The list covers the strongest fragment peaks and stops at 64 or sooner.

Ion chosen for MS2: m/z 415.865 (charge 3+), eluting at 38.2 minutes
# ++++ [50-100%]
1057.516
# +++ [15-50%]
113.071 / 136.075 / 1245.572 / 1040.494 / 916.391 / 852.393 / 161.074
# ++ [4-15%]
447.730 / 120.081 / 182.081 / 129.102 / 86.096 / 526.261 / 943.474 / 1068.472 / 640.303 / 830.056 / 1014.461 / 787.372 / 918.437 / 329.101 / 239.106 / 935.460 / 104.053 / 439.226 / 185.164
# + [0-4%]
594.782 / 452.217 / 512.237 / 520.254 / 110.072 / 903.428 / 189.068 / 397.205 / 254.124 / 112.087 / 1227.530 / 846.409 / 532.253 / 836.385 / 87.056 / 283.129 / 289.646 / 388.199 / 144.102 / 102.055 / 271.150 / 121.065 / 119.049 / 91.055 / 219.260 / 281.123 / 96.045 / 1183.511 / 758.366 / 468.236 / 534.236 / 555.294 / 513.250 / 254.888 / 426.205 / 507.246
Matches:
1. GMNRFNSRTY: 99%
Monoisotopic mass: 1244.5720 Da | Bonds covered: 9 of 9 | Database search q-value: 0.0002 | From protein: DNA (cytosine-5)-methyltransferase 1 (DNMT1, P26358) | Organism: Homo sapiens | Neutral mass: 1244.573 Da | Order not fixed by the main ion series: none
Interpreted peaks: 87.056 [imm. N], 104.053 [imm. M], 112.087 [imm. R-17], 120.081 [imm. F], 136.075 [imm. Y], 161.074 [a2], 182.081 [y1], 189.068 [b2], 271.150 [internal NR], 283.129 [y2], 439.226 [y3], 520.254 [y8-18(2+)], 526.261 [y4], 594.782 [y9(2+)], 640.303 [y5], 787.372 [y6], 943.474 [y7], 1040.494 [y8-17], 1057.516 [y8], 1245.572 [precursor]

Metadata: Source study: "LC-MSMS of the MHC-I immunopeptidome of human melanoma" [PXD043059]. The material is from Homo sapiens. Sample details: extract: MHC class I immunoprecipitated peptides. No protease digestion was performed before the peptides were measured. Acquisition instrument: orbitrap.